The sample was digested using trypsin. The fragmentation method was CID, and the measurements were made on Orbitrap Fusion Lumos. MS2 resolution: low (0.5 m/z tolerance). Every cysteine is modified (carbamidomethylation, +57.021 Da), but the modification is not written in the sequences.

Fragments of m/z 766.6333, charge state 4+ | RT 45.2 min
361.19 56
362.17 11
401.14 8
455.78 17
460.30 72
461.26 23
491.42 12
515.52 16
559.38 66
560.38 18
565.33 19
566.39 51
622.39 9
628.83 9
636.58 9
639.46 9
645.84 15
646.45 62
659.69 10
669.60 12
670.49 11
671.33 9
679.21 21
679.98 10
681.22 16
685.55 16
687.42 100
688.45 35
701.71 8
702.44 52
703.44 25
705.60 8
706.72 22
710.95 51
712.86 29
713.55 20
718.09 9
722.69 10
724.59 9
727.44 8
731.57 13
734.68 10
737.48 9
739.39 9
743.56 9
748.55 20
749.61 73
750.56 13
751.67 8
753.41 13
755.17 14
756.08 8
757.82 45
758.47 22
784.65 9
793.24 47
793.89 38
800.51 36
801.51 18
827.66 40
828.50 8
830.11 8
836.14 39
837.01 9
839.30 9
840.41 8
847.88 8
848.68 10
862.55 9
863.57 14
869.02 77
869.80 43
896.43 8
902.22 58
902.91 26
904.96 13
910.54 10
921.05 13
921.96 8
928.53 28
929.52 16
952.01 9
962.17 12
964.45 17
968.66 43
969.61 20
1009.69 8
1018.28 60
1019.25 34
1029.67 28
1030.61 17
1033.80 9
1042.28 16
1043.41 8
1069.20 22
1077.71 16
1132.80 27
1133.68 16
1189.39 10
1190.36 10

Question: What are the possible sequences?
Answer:
* AEGHSPM(+15.99)LAACDLQRPNAVTQLQVVGER (confident)

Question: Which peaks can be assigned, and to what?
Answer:
- y3, 361.19
- y3 13C, 362.17
- y4, 460.30
- y4 13C, 461.26
- b10 2+, 491.42
- y5, 559.38
- y5 13C, 560.38
- b12 2+, 628.83
- b13 2+, 685.55
- y6, 687.42
- y6 13C, 688.45
- b14 2+, 749.61
- b22 3+, 793.24
- y7, 800.51
- y7 13C, 801.51
- b15 2+, 827.66
- b23 3+, 836.14
- b24 3+, 869.02
- b25 3+, 902.22
- b9 or y8-H2O, 910.54
- y8, 928.53
- y8 13C, 929.52
- y17 2+, 962.17
- b18 2+, 968.66
- b19 2+, 1018.28
- y9, 1029.67
- y9 13C, 1030.61
- y18 2+, 1042.28
- y19 2+, 1077.71
- b21 2+, 1132.80
- b22 2+, 1189.39

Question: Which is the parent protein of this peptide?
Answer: Signal recognition particle protein (ffh, U1F8Y4), residues 126 to 153.

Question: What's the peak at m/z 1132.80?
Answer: The identity of the m/z 1132.80 peak is b21 2+: the first 21 residues (AEGHSPMLAACDLQRPNAVTQ), charge 2+.

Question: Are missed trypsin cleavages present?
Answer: No.

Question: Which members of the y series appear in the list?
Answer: y3, y4, y5, y6, y7, y8, y9, y17, y18 and y19.